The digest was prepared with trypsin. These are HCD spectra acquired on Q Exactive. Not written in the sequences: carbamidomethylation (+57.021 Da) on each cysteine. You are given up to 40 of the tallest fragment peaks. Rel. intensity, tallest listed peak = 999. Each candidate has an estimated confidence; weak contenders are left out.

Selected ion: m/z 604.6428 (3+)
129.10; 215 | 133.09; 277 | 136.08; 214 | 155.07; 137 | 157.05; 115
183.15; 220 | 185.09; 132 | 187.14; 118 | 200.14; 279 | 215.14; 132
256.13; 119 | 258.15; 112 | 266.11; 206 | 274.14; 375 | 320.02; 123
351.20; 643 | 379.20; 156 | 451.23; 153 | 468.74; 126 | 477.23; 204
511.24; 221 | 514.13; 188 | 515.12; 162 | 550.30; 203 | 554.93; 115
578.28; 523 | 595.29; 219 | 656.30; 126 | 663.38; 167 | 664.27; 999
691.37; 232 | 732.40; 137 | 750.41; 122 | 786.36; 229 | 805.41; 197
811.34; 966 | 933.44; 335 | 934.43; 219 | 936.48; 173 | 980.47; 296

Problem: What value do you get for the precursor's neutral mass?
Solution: It is 1810.907 Da, since (m/z − 1.00728) × 3 gives that value.

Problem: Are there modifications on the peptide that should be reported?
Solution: Nope.

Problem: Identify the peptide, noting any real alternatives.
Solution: {"EIHAVLSADANITSNEK": "99%"}

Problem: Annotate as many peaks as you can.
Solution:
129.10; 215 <y1-H2O+> | 133.09; 277 <n/a> | 136.08; 214 <n/a> | 155.07; 137 <n/a> | 157.05; 115 <n/a>
183.15; 220 <n/a> | 185.09; 132 <n/a> | 187.14; 118 <n/a> | 200.14; 279 <n/a> | 215.14; 132 <a2+>
256.13; 119 <n/a> | 258.15; 112 <y2-H2O+> | 266.11; 206 <n/a> | 274.14; 375 <n/a> | 320.02; 123 <n/a>
351.20; 643 <n/a> | 379.20; 156 <n/a> | 451.23; 153 <b4+> | 468.74; 126 <b9++> | 477.23; 204 <y4+>
511.24; 221 <n/a> | 514.13; 188 <n/a> | 515.12; 162 <n/a> | 550.30; 203 <b5+> | 554.93; 115 <n/a>
578.28; 523 <y5+> | 595.29; 219 <n/a> | 656.30; 126 <n/a> | 663.38; 167 <b6+> | 664.27; 999 <n/a>
691.37; 232 <y6+> | 732.40; 137 <b7-H2O+> | 750.41; 122 <b7+> | 786.36; 229 <n/a> | 805.41; 197 <y7+>
811.34; 966 <n/a> | 933.44; 335 <n/a> | 934.43; 219 <n/a> | 936.48; 173 <b9+> | 980.47; 296 <n/a>

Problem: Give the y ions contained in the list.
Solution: y4, y5, y6 and y7.

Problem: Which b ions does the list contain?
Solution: b4, b5, b6, b7 and b9.

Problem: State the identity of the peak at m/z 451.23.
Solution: m/z 451.23 is identified as b4+, representing the first 4 residues (EIHA), charge 1+.

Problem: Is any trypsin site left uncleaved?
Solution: None present.